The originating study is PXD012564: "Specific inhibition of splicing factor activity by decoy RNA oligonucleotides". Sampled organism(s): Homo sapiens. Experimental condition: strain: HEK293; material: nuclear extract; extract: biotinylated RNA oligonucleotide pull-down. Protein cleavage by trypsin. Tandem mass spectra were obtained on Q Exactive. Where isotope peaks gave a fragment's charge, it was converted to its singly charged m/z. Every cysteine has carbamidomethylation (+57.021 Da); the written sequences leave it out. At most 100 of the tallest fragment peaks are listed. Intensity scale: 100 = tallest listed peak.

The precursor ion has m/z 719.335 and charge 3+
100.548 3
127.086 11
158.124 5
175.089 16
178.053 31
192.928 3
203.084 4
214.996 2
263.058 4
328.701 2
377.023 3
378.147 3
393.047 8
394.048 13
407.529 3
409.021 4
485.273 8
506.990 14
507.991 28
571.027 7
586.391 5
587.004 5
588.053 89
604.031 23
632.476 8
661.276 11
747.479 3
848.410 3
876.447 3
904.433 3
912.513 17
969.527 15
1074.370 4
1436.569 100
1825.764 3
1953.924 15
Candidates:
1. AMEEMHGQCLGPNDTKPIK: 90%
Modifications: only the fixed ones
Formula: C89H146N26O30S3
Theoretical neutral mass: 2154.9860 Da
Intensity explained: 19%
Backbone bonds with an ion: 6 of 18
Protein match: RNA-binding protein 45 (RBM45, Q8IUH3)
Order not fixed by the main ion series: A1-M2, M5-C9, P12-D14, T15-K19
Fragment matches: y5 586.39, y8 912.51, y9 969.53, y9(2+) 485.27, y15(2+) 848.41, y17 1953.92, b2 203.08, b9 1074.37, y16-17(2+) 904.43, a2 175.09